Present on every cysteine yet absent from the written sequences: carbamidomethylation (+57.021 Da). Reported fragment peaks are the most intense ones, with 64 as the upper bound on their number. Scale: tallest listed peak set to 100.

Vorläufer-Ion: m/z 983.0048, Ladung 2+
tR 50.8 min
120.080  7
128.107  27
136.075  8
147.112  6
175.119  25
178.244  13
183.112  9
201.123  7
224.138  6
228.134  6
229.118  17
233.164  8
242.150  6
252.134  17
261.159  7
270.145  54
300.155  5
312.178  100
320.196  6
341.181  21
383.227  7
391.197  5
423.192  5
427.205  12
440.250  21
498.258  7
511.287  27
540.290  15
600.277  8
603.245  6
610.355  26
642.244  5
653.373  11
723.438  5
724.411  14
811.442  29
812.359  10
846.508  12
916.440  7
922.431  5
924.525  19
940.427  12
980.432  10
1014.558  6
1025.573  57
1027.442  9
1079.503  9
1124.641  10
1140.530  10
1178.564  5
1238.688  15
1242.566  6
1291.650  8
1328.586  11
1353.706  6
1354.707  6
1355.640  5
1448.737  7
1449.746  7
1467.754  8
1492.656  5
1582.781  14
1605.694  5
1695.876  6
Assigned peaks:
- a1, 128.107
- y1, 175.119
- int VT-H2O, 183.112
- int VT, 201.123
- int NI, 228.134
- int ID, 229.118
- a2, 242.150
- b2-H2O, 252.134
- b2, 270.145
- y2, 312.178
- b3, 383.227
- y3, 427.205
- b4, 498.258
- y4, 540.290
- y5, 653.373
- y6, 724.411
- y7, 811.442
- b8-H2O, 922.431
- y8, 924.525
- y9, 1025.573
- y10, 1124.641
- y11, 1238.688
- y12, 1353.706
- y12 iso1, 1354.707
- y13-H2O, 1449.746
- y13, 1467.754
- y14, 1582.781
- y15, 1695.876
Peptide: [Acetyl]-INIDNDNVTLSAIIDHR
Confidence: 80%
Precursor neutral mass: 1963.995 Da

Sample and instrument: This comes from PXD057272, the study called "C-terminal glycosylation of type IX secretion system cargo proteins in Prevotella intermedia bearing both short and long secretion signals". Sample: Prevotella intermedia ATCC 25611 = DSM 20706. Sample details: strain: ATCC 25611; medium: brain-heart infusion and tryptic soy broth with hemin, vitamin K and cysteine; time: 24 h growth. The enzyme used for digestion was trypsin. Instrument for these spectra: Orbitrap Fusion Lumos.